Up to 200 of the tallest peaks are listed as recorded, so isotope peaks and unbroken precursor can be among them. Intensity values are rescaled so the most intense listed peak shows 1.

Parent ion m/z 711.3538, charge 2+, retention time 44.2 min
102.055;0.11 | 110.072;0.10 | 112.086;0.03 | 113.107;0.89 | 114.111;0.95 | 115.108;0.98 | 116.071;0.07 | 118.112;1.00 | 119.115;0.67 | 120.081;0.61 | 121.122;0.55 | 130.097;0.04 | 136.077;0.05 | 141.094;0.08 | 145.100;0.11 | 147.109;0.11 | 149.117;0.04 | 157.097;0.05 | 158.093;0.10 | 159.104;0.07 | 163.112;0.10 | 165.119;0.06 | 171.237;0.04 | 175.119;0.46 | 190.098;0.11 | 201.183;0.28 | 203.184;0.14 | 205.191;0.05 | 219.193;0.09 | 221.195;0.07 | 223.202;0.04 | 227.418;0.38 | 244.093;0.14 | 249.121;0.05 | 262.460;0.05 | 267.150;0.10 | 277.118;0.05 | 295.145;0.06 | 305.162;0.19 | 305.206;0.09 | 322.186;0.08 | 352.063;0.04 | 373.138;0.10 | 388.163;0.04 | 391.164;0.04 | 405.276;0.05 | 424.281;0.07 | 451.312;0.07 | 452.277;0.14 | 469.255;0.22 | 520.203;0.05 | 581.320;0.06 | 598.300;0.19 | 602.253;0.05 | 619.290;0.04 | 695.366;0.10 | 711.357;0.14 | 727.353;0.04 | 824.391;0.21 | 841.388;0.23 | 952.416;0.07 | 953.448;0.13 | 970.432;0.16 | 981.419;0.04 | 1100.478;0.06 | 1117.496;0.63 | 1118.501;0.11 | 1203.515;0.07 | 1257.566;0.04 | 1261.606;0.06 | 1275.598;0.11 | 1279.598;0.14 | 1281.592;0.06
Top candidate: (itraq8)-FENEEFFR
Posterior probability: 99%
Modifications: an iTRAQ 8-plex tag on the N-terminus
Formula: C59[13C]7H92N15[15N]O19
Monoisotopic mass: 1420.6930 Da
Mass error: +0.0 ppm
Matched intensity: 60%
Ion assignments: 175.119 = y1, 322.186 = y2, 469.255 = y3, 598.300 = y4, 727.353 = y5, 841.388 = y6, 970.432 = y7, 452.277 = b1, 581.320 = b2, 695.366 = b3, 953.448 = b5, 158.093 = y1-NH3, 305.162 = y2-NH3, 952.416 = y7-H2O, 424.281 = a1, 711.357 = p++, 373.138 = int. ENE, 520.203 = int. NEEF, 102.055 = immonium E, 112.086 = immonium R-NH3, 113.107 = tag reporter, 114.111 = tag reporter, 115.108 = tag reporter, 118.112 = tag reporter, 119.115 = tag reporter, 121.122 = tag reporter

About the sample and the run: The biological source of the sample is Capra hircus. Recorded for this sample: strain: Anhui white goat; material: ovary; itraq mix: prepubertal and pubertal ovaries. Digestion of the proteins employed trypsin. Recorded on Q Exactive HF.